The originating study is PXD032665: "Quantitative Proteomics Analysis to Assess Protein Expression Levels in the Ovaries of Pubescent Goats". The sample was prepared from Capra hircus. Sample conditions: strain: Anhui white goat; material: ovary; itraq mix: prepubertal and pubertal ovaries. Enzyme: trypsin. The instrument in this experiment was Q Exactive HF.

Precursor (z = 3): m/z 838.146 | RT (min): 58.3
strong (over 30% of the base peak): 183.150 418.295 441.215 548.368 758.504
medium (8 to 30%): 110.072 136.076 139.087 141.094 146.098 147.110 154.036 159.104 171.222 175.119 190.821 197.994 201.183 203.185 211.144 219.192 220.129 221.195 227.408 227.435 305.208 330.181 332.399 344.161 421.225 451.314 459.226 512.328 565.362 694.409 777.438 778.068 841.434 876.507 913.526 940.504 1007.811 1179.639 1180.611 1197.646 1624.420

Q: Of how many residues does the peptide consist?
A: Peptide length = 17 residues.

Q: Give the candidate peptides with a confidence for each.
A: (itraq8)-LFEM(ox)VLGSPPYTVPLPK(itraq8) (99%)

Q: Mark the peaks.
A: 548.37 -> y2 | 758.50 -> y4 | 418.30 -> b1 | 451.31 -> y1 | 940.50 -> b5 | 1179.64 -> b8-H2O | 841.43 -> b4 | 876.51 -> b5-CH4SO | 777.44 -> b4-CH4SO | 1197.65 -> b8 | 305.21 -> intact tag | 694.41 -> b3 | 136.08 -> immonium Y | 565.36 -> b2

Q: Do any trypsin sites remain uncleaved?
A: No missed sites.

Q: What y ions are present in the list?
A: y1, y2 and y4.

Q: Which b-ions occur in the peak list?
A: b1, b2, b3, b4, b5 and b8.